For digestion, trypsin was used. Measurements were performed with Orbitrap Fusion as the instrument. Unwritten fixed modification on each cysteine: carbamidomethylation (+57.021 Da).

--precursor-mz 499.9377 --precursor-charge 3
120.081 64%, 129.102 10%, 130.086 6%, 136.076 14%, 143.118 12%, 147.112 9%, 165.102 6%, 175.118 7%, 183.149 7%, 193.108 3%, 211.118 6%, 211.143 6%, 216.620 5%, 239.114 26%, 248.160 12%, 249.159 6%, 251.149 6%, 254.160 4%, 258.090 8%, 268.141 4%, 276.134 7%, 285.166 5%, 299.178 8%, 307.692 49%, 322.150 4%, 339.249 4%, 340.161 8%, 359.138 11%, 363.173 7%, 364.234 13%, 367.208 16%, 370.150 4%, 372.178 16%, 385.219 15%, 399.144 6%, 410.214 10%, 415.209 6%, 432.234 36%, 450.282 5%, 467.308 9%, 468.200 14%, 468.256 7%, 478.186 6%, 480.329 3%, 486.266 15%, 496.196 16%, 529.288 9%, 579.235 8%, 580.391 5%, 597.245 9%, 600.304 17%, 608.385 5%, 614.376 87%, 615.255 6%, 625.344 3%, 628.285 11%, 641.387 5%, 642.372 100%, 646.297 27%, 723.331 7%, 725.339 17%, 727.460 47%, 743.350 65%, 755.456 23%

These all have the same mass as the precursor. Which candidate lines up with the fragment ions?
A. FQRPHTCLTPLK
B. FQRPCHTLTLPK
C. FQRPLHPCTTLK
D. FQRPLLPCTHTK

D
Matched b and y ions per candidate: 5 for A, 5 for B, 6 for C and 13 for D.

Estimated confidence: 0.99
Interpreted peaks: immonium F (120.081), y1-H2O (129.102), y1-NH3 (130.086), y1 (147.112), internal PL-CO (183.149), internal TH-CO (211.118), internal PL (211.143), b3^2 (216.620), internal TH (239.114), y2 (248.160), internal RP (254.160), internal PC (258.090), b2 (276.134), internal QR (285.166), internal THT-H2O (322.150), internal THT (340.161), internal PCT (359.138), y6-H2O^2 (363.173), y3-H2O (367.208), y6^2 (372.178), y3 (385.219), internal CTH (399.144), b3-NH3 (415.209), b3 (432.234), y4-H2O (468.256), internal RPLL (480.329), y4 (486.266), internal PCTH (496.196), b4 (529.288), internal PCTHT (597.245), a5 (614.376), b5-NH3 (625.344), y5-H2O (628.285), b5 (642.372), y5 (646.297), y6-H2O (725.339), a6 (727.460), y6 (743.350), b6 (755.456)